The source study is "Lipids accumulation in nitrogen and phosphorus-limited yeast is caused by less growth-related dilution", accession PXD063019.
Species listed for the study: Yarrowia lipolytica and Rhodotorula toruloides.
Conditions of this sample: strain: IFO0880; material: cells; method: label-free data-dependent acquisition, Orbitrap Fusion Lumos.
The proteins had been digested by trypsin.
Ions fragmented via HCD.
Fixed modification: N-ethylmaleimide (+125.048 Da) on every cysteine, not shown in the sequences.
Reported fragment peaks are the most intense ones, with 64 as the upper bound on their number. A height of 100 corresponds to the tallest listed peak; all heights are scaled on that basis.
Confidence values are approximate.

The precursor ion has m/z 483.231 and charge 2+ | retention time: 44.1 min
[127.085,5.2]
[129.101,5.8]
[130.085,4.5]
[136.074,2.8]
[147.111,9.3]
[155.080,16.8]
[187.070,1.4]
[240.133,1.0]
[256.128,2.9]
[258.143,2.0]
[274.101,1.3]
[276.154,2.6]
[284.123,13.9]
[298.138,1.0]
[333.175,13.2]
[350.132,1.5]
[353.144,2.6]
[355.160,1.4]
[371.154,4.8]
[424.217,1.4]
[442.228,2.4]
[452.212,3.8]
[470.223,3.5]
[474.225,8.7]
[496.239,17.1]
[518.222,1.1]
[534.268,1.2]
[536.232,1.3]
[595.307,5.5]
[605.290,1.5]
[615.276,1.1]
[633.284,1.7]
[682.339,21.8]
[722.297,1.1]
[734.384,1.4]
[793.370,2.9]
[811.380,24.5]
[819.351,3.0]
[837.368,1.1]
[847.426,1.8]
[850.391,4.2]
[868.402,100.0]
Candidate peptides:
1) PGESVYGEK | firm
Theoretical neutral mass: 964.4502 Da | Intensity explained: 95% | Cleavages seen: 8 of 8 | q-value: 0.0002 | Specificity: one end was not made by the enzyme | Stretches of unproven order: none
Annotated peaks:
[127.085,5.2] = a2
[129.101,5.8] = y1-H2O
[130.085,4.5] = y1-NH3
[136.074,2.8] = imm(Y)
[147.111,9.3] = y1
[155.080,16.8] = b2
[187.070,1.4] = internal-GE
[240.133,1.0] = unassigned
[256.128,2.9] = a3
[258.143,2.0] = y2-H2O
[274.101,1.3] = internal-GES
[276.154,2.6] = y2
[284.123,13.9] = b3
[298.138,1.0] = unassigned
[333.175,13.2] = y3
[350.132,1.5] = internal-YGE
[353.144,2.6] = b4-H2O
[355.160,1.4] = unassigned
[371.154,4.8] = b4
[424.217,1.4] = unassigned
[442.228,2.4] = a5
[452.212,3.8] = b5-H2O
[470.223,3.5] = b5
[474.225,8.7] = precursor-H2O 2+
[496.239,17.1] = y4
[518.222,1.1] = unassigned
[534.268,1.2] = unassigned
[536.232,1.3] = unassigned
[595.307,5.5] = y5
[605.290,1.5] = a6
[615.276,1.1] = b6-H2O
[633.284,1.7] = b6
[682.339,21.8] = y6
[722.297,1.1] = unassigned
[734.384,1.4] = unassigned
[793.370,2.9] = y7-H2O
[811.380,24.5] = y7
[819.351,3.0] = b8
[837.368,1.1] = unassigned
[847.426,1.8] = unassigned
[850.391,4.2] = y8-H2O
[868.402,100.0] = y8